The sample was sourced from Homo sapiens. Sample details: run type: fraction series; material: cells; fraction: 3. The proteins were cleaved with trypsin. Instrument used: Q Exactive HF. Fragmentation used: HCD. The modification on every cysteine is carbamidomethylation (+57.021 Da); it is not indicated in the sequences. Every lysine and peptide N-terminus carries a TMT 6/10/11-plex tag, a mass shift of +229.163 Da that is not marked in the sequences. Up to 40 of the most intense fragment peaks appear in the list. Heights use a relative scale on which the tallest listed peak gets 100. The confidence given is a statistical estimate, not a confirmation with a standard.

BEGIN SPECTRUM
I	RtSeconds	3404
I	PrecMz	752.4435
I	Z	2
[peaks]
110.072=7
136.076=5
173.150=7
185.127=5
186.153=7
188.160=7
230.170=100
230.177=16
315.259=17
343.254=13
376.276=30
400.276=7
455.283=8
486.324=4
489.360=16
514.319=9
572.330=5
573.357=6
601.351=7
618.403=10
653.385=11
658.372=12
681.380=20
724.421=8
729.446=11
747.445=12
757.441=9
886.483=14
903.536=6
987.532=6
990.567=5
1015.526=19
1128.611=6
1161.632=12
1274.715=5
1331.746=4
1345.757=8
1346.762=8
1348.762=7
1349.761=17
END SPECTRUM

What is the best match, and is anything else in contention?
#1 IGNSGVEEIK (prob. 0.99)

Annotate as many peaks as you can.
376.276 = y1 | 489.360 = y2 | 618.403 = y3 | 747.445 = y4 | 903.536 = y6 | 990.567 = y7 | 1161.632 = y9 | 343.254 = b1 | 400.276 = b2 | 514.319 = b3 | 601.351 = b4 | 658.372 = b5 | 757.441 = b6 | 886.483 = b7 | 1015.526 = b8 | 1128.611 = b9 | 315.259 = a1 | 486.324 = a3 | 573.357 = a4 | 729.446 = a6 | 987.532 = a8 | 230.170 = cleaved tag